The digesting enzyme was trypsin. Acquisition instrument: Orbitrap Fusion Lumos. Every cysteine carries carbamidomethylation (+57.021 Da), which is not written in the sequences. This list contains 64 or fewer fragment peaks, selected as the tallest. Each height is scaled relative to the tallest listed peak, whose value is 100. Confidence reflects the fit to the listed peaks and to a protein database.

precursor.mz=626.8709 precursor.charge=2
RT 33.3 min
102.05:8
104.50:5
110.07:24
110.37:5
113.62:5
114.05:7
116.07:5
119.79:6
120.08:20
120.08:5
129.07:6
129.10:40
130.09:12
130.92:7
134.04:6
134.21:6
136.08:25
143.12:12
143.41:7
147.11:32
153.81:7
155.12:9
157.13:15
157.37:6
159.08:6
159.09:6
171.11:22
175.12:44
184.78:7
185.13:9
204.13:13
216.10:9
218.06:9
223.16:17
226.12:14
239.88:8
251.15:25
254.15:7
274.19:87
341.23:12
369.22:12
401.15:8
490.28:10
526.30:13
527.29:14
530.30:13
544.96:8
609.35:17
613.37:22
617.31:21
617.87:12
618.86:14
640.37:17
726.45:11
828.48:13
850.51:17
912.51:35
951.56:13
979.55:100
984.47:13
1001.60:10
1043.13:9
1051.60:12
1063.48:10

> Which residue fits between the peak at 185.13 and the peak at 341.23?
A difference of 156.10 is observed; it matches arginine (R), residue mass 156.10.

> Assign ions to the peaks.
102.05 immonium E; 157.13 a2; 175.12 y1; 185.13 b2; 274.19 y2; 341.23 b3; 369.22 b7²⁺; 490.28 b9²⁺; 526.30 y9-NH3²⁺; 527.29 b5; 613.37 y5; 617.87 p-H2O²⁺; 640.37 b6; 726.45 y6; 850.51 b8; 912.51 y8; 951.56 a9; 979.55 b9; 1051.60 y9-NH3

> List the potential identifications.
  ALRGELPLEVR (confident, 99%)

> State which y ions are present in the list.
y1, y2, y5, y6 and y8.

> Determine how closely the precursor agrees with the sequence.
Referenced to the computed m/z of 626.8722, the error is -2.1 ppm.

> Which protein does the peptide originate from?
C4-type zinc ribbon domain-containing protein (CTM62_03245, A0A2D3L5U3), residues 33 to 43 (shared; other genes: 5).